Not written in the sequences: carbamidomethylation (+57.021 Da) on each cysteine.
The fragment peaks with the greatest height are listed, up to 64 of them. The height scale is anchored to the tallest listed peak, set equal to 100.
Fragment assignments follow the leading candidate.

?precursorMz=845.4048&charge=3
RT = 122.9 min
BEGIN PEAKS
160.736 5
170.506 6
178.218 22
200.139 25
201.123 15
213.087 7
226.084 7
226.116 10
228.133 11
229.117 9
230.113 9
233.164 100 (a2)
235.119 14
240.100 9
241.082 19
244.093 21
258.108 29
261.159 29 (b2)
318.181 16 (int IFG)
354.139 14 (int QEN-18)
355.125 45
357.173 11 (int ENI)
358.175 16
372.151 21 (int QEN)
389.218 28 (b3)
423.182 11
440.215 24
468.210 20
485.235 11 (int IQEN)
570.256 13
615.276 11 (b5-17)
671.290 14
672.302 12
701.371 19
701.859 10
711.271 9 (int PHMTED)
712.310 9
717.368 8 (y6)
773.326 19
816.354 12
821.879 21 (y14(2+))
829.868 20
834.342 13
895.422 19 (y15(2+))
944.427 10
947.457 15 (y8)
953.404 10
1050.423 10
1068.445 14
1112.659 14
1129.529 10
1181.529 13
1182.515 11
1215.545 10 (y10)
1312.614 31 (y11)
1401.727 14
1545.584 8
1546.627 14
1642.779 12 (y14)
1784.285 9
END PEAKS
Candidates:
1) FIQENIFGICPHMTEDNKDLI: 90%
Calculated monoisotopic mass: 2533.1981 Da
Matched intensity: 38%
Bond coverage: 8 of 20
Taxon: Homo sapiens
Measured neutral mass: 2533.193 Da
Termini: one end was not made by the enzyme

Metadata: Origin (species): Homo sapiens. Conditions of this sample: material: retinal pigment epithelium, organelle-enriched fraction; clinical group: early AMD (Minnesota Grading System stage 2). Protease for the digest: trypsin. The instrument used was Orbitrap Fusion Lumos.